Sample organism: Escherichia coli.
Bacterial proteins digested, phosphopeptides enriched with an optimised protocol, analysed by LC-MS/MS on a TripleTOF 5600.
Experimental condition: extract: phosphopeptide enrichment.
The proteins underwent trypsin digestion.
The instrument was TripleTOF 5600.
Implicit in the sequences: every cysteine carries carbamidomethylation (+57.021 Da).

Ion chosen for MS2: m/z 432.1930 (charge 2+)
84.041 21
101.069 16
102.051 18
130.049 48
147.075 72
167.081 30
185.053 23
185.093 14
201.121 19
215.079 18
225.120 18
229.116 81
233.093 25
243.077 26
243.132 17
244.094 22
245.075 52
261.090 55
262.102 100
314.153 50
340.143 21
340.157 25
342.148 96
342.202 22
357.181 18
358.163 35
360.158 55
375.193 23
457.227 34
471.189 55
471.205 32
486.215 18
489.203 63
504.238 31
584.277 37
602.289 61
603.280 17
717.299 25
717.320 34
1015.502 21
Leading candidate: EMVELDQ, probability 0.99
Chemical formula: C35H58N8O15S; Mass error: -3.2 ppm; Explained intensity: 65%; Backbone bonds with an ion: 5 of 6; Precursor neutral mass: 862.371 Da
Assigned peaks:
y1-NH3: 130.049
y1: 147.075
a2: 233.093
b2-H2O: 243.077
y2-H2O: 244.094
y2-NH3: 245.075
b2: 261.090
y2: 262.102
b3-H2O: 342.148
internal VEL: 342.202
y3-H2O: 357.181
y3-NH3: 358.163
b3: 360.158
y3: 375.193
b4-H2O: 471.189
y4-H2O: 486.215
b4: 489.203
y4: 504.238
b5-H2O: 584.277
b5: 602.289
b6: 717.320